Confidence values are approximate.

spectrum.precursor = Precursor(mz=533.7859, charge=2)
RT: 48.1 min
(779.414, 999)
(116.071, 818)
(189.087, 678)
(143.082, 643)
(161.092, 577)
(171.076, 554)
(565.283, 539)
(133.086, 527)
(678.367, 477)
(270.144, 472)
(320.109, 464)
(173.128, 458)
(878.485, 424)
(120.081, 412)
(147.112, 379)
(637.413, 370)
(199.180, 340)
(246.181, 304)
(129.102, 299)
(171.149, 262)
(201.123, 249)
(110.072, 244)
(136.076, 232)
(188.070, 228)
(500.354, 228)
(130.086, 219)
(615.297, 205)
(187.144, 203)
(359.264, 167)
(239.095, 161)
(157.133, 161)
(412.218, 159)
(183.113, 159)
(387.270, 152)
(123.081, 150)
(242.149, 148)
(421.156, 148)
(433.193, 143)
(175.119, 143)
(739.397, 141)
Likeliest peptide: STVTLGC[Methylthio]LVK, probability 0.99
Molecular formula: C45H83N11O14S2
Error: +0.9 ppm
Share of listed intensity explained: 57%
Bonds covered: 7 of 9
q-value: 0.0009
Observed mass: 1065.557 Da
Ions assigned: 129.102 y1-H2O | 130.086 y1-NH3 | 147.112 y1 | 161.092 a2 | 171.076 b2-H2O | 173.128 int(TV-CO) | 183.113 int(TV-H2O) | 189.087 b2 | 201.123 int(TV) | 246.181 y2 | 270.144 b3-H2O | 320.109 int(LGC[Methylthio]) | 359.264 y3 | 421.156 int(TLGC[Methylthio]) | 433.193 int(LGC[Methylthio]L) | 565.283 y5 | 678.367 y6 | 779.414 y7 | 878.485 y8

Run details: Species listed for the study: Caenorhabditis elegans and Homo sapiens. Anti-HA co-immunoprecipitation proteomics to find interaction partners of the membrane fluidity regulators AdipoR2 (HA-tagged, stably expressed in HEK293 cells, with or without palmitic acid) and its C. elegans homolog PAQR-2 (endogenously HA-tagged). Tagged samples were compared with untagged controls in two independent rounds per organism. Conditions of this sample: strain: HEK293; material: cells; genotype: HA::AdipoR2 stable expression; extract: anti-HA immunoprecipitate; method: Q Exactive HF, HCD. The proteins had been digested by trypsin. Fragmentation: HCD.